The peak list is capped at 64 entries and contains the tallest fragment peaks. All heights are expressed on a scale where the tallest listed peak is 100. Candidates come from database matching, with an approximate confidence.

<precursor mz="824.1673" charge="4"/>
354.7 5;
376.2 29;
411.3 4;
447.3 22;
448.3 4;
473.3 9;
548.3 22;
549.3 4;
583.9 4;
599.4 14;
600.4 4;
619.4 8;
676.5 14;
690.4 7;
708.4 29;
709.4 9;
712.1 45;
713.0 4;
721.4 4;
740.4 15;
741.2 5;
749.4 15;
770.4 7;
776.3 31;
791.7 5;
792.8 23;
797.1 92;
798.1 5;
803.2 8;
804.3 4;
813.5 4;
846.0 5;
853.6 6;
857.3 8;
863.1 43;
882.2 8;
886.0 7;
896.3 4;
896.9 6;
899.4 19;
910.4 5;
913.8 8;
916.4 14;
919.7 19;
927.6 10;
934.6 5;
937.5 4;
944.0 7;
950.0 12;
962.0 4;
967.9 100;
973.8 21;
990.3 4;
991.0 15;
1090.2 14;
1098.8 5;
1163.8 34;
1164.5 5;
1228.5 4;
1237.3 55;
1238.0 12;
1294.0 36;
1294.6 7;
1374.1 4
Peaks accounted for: 354.7 -> y4^2+; 376.2 -> y1; 411.3 -> y5^2+; 447.3 -> y2; 448.3 -> y2 isotope; 548.3 -> y3; 549.3 -> y3 isotope; 690.4 -> y4-H2O; 708.4 -> y4; 709.4 -> y4 isotope; 896.9 -> b16^2+; 1090.2 -> b20^2+; 1163.8 -> b21^2+; 1237.3 -> b22^2+; 1294.0 -> b23^2+
Candidate: [TMT6plex]-HTGPGILS[Formyl]M[Oxidation]ANAGPNTNGSQFFIC[Carbamidomethyl]TAK[TMT6plex], 80%; anything else, 20%

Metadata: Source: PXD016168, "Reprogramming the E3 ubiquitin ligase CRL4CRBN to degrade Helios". The material is from Homo sapiens. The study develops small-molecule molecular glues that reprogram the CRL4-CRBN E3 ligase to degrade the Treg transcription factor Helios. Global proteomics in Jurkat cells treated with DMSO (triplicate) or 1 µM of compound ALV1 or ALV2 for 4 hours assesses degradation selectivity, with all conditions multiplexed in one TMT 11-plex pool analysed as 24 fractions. The sample: run type: fraction series; strain: Jurkat; material: cells; health: T-cell acute lymphoblastic leukemia cell line; time: 4 hours; tmt channels: vehicle (DMSO) x3, ALV1 1 µM, ALV2 1 µM; fraction: 1. Peptides were produced with trypsin as the protease. The measurements used Orbitrap Fusion Lumos as the mass spectrometer and CID for fragmentation. Fragment m/z values are accurate only to about 0.5.